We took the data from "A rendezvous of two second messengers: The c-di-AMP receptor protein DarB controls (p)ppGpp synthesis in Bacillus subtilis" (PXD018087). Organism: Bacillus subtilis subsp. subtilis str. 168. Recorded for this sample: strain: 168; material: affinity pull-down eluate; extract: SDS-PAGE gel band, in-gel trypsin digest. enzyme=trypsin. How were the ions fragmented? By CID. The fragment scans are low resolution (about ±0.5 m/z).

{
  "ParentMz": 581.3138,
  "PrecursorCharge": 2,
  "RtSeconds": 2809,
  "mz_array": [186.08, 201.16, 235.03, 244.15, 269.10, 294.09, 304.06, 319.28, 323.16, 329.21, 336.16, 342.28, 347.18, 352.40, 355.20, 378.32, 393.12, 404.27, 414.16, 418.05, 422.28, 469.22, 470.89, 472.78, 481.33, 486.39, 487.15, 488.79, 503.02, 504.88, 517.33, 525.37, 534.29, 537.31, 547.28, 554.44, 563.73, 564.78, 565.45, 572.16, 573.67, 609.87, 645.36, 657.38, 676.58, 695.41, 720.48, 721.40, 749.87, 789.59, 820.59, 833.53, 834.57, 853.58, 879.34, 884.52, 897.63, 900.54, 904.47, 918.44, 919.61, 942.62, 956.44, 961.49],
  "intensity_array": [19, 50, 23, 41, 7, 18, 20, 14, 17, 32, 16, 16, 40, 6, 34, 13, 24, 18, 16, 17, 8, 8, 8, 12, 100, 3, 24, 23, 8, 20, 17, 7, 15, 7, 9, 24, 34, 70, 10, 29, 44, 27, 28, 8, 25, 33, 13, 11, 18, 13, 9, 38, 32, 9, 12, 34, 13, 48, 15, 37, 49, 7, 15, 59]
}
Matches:
1. TVQIM[+15.9949]SIEPK (very strong, 99%)
Formula: C50H88N12O17S
Calculated monoisotopic mass: 1160.6111 Da
Mass error: +1.7 ppm
Cleavages seen: 6 of 9
Taxon: Bacillus subtilis
Precursor neutral mass: 1160.613 Da
Residues the ladder does not order: T1-V2, M5-S6, P9-K10
Annotation:
244.15	y2
486.39	y4
720.48	y6
833.53	y7
961.49	y8
481.33	y8^2+
201.16	b2
329.21	b3
789.59	b7
918.44	b8
469.22	y4-NH3